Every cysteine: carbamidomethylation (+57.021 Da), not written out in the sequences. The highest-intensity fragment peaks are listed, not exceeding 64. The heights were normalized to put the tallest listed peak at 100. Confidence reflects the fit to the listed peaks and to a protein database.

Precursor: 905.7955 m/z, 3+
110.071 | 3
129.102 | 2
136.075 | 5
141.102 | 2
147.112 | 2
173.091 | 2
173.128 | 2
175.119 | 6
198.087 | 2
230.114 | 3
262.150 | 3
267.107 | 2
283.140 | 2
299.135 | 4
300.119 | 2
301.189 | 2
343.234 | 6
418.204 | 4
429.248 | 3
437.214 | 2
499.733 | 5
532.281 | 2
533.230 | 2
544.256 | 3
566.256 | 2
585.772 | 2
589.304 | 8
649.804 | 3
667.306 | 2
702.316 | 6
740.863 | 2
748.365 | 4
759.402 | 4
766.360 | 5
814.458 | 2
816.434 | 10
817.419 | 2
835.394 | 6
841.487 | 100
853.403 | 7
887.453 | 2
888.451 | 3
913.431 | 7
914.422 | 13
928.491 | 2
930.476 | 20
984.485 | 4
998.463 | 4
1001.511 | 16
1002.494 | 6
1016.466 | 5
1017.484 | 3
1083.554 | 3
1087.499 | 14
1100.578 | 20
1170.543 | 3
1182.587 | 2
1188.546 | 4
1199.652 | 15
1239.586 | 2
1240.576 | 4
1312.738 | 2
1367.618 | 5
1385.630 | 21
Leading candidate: HEGIETVSYATQSLVVANGGLGNGVSR
Certainty: 99%
Formula: C115H187N35O41
Calculated mass: 2714.3624 Da
Explained intensity: 57%
Bonds covered: 20 of 26
Matched peaks: 175.12 y1 | 262.15 y2 | 532.28 y5 | 589.30 y6 | 759.40 y8 | 816.43 y9 | 930.48 y10 | 1001.51 y11 | 1100.58 y12 | 1199.65 y13 | 1312.74 y14 | 267.11 b2 | 437.21 b4 | 566.26 b5 | 667.31 b6 | 766.36 b7 | 853.40 b8 | 1016.47 b9 | 1087.50 b10 | 544.26 b10^2+ | 1188.55 b11 | 702.32 b13^2+ | 913.43 y10-17 | 984.49 y11-17 | 1083.55 y12-17 | 748.37 b7-18 | 835.39 b8-18 | 418.20 b8-18^2+ | 998.46 b9-18 | 499.73 b9-18^2+ | 1170.54 b11-18 | 585.77 b11-18^2+ | 649.80 b12-18^2+ | 1385.63 b13-18 | 173.09 int. AT | 230.11 int. TQ | 110.07 imm H | 136.08 imm Y

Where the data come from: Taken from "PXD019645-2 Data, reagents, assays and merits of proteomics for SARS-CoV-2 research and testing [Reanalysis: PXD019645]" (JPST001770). Proteolytic enzyme: trypsin. Instrument = Orbitrap Fusion Lumos.